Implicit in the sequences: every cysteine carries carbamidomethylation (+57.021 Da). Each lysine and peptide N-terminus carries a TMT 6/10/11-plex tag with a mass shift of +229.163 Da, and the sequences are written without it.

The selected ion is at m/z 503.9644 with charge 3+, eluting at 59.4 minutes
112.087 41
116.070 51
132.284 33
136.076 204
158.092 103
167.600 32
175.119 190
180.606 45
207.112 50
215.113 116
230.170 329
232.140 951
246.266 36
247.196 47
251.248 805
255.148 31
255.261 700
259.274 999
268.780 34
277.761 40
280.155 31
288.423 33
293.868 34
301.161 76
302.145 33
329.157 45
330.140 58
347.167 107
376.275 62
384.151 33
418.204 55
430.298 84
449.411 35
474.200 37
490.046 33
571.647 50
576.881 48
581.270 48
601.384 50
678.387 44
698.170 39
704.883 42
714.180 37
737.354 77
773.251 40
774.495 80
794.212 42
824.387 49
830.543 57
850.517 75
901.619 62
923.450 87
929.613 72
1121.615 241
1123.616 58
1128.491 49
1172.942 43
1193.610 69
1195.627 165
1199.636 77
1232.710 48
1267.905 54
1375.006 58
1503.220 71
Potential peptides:
* KVSGVYAN[Deamidated]GR (prob. 99%)
Elemental formula: C61[13C]8H114N16[15N]2O19
Calculated mass: 1508.8717 Da
Mass error: -0.2 ppm
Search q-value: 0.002
From protein: Fibrillin 1 (MGAL_10B036187, A0A8B6GUZ8)
Species: Mytilus galloprovincialis
Peak labels:
y1: 175.119
y2: 232.140
y3: 347.167
y4: 418.204
y5: 581.270
y7: 737.354
y8: 824.387
y9: 923.450
b4: 830.543
b5: 929.613
y1-17: 158.092
y2-17: 215.113
y3-18: 329.157
y3-17: 330.140
a5: 901.619
immonium R-17: 112.087
immonium Y: 136.076
cleaved tag: 230.170

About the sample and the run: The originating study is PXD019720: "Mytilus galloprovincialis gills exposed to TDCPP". The sample was taken from Mytilus galloprovincialis. Digestion protease: trypsin. Recorded on LTQ Orbitrap Elite.